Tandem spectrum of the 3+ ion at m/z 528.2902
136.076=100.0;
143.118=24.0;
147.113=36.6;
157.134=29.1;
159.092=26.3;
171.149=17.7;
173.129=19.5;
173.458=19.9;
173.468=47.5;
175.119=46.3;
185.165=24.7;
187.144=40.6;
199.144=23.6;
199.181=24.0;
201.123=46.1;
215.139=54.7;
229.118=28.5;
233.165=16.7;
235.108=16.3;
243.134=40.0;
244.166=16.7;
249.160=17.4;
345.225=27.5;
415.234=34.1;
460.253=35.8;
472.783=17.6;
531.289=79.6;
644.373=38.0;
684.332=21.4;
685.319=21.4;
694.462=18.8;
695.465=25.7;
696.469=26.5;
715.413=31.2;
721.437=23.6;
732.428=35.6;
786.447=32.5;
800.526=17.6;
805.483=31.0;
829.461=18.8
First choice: VVGQNDAIAAIADAVR
Conf.: firm, 99%
Modifications: none
Elemental formula: C67H115N21O23
Calculated monoisotopic mass: 1581.8475 Da
Precursor error: +0.8 ppm
Share of listed intensity explained: 28%
Bonds covered: 9 of 15
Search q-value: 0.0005
Observed mass: 1581.849 Da
Residues the ladder does not order: G3-A7, A14-V15
Marked peaks: a2 171.149 | y1 175.119 | b2 199.144 | y3 345.225 | y4 460.253 | y5 531.289 | y6 644.373 | b7 684.332 | y7 715.413 | y8 786.447

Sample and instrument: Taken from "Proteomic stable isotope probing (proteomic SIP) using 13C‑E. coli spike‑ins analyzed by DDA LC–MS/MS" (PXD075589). Protease used: trypsin. Acquired on Orbitrap Fusion with HCD.